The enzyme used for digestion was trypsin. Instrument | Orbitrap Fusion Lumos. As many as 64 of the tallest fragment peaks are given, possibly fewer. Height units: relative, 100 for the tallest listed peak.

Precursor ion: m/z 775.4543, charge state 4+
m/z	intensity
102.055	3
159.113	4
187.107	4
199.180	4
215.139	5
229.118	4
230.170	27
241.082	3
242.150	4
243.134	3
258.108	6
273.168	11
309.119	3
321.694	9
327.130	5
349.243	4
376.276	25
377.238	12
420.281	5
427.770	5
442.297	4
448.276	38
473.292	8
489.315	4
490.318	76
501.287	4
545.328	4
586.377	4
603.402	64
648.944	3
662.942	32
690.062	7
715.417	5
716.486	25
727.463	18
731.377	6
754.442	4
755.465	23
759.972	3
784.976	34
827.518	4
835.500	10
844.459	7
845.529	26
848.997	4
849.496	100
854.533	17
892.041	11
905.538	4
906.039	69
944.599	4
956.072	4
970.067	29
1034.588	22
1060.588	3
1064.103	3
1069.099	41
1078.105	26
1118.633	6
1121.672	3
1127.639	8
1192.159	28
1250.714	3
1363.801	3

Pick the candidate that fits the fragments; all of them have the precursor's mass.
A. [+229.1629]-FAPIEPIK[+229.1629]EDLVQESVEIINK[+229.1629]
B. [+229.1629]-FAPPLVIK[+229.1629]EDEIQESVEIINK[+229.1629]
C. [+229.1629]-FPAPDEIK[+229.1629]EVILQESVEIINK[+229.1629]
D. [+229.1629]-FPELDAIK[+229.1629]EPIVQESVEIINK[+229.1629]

Answer: B, [+229.1629]-FAPPLVIK[+229.1629]EDEIQESVEIINK[+229.1629].

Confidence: 99%
Marked peaks:
m/z 849.50: b11++
m/z 490.32: y2
m/z 906.04: b12++
m/z 603.40: y3
m/z 1069.10: b15-H2O++
m/z 448.28: b2
m/z 784.98: b10++
m/z 662.94: b8++
m/z 970.07: b13++
m/z 1192.16: b17++
m/z 230.17: whole tag
m/z 845.53: y5
m/z 1078.11: b15++
m/z 376.28: y1
m/z 716.49: y4
m/z 755.47: b5
m/z 1034.59: b14++
m/z 727.46: b9++
m/z 854.53: b6
m/z 377.24: b1
m/z 473.29: y2-NH3
m/z 1127.64: b16++
m/z 731.38: int K[+229.1629]EDE
m/z 258.11: int QE
m/z 1118.63: b16-H2O++
m/z 215.14: int EI-CO
m/z 715.42: int IK[+229.1629]ED
m/z 420.28: a2
m/z 827.52: y5-H2O
m/z 159.11: int SV-CO
m/z 187.11: int SV
m/z 944.60: y6
m/z 545.33: b3
m/z 586.38: y3-NH3
m/z 229.12: int VE
m/z 349.24: a1
m/z 242.15: int IQ
m/z 243.13: int EI
m/z 102.06: immonium E